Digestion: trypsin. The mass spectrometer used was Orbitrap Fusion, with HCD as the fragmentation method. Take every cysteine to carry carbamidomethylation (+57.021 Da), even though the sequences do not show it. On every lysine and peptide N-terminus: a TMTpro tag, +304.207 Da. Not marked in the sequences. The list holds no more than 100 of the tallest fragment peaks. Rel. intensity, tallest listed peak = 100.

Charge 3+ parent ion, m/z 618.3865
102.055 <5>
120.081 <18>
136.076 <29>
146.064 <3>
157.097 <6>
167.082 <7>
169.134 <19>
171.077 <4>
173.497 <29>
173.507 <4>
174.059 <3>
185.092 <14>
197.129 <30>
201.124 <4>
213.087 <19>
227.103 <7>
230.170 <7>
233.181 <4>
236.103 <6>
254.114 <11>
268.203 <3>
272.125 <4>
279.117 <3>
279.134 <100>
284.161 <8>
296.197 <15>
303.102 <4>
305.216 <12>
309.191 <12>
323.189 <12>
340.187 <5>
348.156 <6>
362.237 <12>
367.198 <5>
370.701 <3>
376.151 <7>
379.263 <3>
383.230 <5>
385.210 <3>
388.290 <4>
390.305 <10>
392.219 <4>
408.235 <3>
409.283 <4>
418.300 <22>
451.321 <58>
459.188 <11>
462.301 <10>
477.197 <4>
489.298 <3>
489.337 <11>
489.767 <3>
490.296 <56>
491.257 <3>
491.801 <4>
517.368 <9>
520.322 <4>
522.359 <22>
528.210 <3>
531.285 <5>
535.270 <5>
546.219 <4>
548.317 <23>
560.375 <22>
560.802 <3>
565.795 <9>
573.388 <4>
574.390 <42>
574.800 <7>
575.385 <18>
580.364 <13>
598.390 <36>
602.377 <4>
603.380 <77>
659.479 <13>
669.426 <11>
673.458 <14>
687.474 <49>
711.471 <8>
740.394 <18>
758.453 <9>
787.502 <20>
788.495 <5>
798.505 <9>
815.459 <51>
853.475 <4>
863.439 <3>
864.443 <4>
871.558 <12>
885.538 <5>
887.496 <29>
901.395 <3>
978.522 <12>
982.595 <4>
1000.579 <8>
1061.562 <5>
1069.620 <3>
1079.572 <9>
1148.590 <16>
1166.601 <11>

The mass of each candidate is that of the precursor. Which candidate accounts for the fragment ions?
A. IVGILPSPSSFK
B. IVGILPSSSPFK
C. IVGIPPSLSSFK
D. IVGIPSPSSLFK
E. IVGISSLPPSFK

D
For the b and y ions, the match counts are 6 for A, 6 for B, 8 for C, 13 for D and 6 for E.

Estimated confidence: 0.99
What each peak is: y1 at 451.321; y2 at 598.390; y3 at 711.471; y4 at 798.505; y5 at 885.538; y6 at 982.595; y6++ at 491.801; y7 at 1069.620; b1 at 418.300; b2 at 517.368; b3 at 574.390; b4 at 687.474; b6 at 871.558; a1 at 390.305; a4 at 659.479; int. SPS-H2O at 254.114; int. SPS at 272.125; int. PSSL at 385.210; imm(F) at 120.081; tag ion at 305.216
Likely co-fragmented peptide: GWPLELICEK/3 at m/z 618.36, with b2 at 548.317; y2 at 580.364; y3 at 740.394; b4 at 758.453; y4 at 853.475; b5 at 887.496; b6 at 1000.579